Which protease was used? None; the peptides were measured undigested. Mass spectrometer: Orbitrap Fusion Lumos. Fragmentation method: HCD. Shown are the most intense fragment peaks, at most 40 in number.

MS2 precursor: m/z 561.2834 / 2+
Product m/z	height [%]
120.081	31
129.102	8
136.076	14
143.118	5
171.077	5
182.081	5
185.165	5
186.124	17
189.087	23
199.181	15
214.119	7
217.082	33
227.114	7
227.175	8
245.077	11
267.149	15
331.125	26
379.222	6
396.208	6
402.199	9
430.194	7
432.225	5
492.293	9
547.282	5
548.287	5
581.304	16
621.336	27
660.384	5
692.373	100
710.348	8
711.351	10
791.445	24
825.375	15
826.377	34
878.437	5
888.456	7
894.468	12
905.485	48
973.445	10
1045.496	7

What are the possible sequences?
SENVAERFGI - confident

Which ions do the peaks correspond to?
120.08	imm. F
186.12	NV-CO internal
189.09	a2
214.12	NV internal
217.08	b2
331.13	b3
402.20	a4
430.19	b4
492.29	y4
621.34	y5
692.37	y6
791.45	y7
888.46	y8-NH3
905.49	y8
973.45	b9-NH3

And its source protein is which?
3-ketoacyl-CoA thiolase, peroxisomal (ACAA1, P09110), residues 185 to 194.

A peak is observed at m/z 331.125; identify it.
Ion: b3. m/z: 331.125. Corresponds to the first 3 residues (SEN), charge 1+.

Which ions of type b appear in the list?
b2, b3 and b4.

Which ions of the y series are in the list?
y4, y5, y6, y7 and y8.